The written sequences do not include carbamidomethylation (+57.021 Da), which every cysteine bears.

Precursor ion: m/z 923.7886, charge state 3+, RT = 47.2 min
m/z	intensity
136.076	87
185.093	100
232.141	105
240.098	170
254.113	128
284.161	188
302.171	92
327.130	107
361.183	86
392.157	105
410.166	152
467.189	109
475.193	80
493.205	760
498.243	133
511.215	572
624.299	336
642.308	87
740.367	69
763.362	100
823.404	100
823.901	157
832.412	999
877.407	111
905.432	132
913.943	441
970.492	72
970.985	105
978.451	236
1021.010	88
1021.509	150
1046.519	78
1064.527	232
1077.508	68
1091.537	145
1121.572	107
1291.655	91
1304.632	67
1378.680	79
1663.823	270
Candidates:
1) (-17.03)-QQSTTLSTLYPSTSSLLTNHQHEGR | 0.99
Formula: C117H185N35O43; Theoretical neutral mass: 2768.3365 Da; Explained intensity: 78%; Cleavages seen: 17 of 24; Source protein: Signal transducing adapter molecule 1 (STAM, Q92783); Protein positions: 189-213; Neutral mass: 2768.344 Da; Order not shown by the fragments: Q1-Q2, T4-L6, P11-S12, S15-L16, H20-Q21, G24-R25
Peak annotations:
136.076	87	Imm-Y
185.093	100	int(PS)
232.141	105	y2
240.098	170	b2
254.113	128	unknown
284.161	188	int(TLS-H2O)
302.171	92	int(TLS)
327.130	107	b3
361.183	86	y3
392.157	105	unknown
410.166	152	b4-H2O
467.189	109	unknown
475.193	80	unknown
493.205	760	unknown
498.243	133	y4
511.215	572	b5-H2O
624.299	336	b6-H2O
642.308	87	b6
740.367	69	y13^2
763.362	100	y6
823.404	100	y15-H2O^2
823.901	157	y15-NH3^2
832.412	999	y15^2
877.407	111	y7
905.432	132	y16-NH3^2
913.943	441	y16^2
970.492	72	y17^2
970.985	105	unknown
978.451	236	y8
1021.010	88	y18^2
1021.509	150	y18^2 iso1
1046.519	78	unknown
1064.527	232	y19^2
1077.508	68	unknown
1091.537	145	y9
1121.572	107	unknown
1291.655	91	y11
1304.632	67	unknown
1378.680	79	y12
1663.823	270	y15

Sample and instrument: Monoclonal antibodies were used to immunoprecipitate their target proteins from cell culture extracts, maize or zebrafish tissue lysates. The specific bands, identified by comparison with a negative antibody control on SDS-PAGE and Western blot, were excised and analysed by LC-MS/MS to identify the antigen. Sample conditions: material: SDS-PAGE gel band of immunoprecipitate; treatment: immunoprecipitation with monoclonal antibody; extract: antibody pull-down, in-gel digest. Proteins were proteolysed with trypsin. Fragmentation was done with HCD.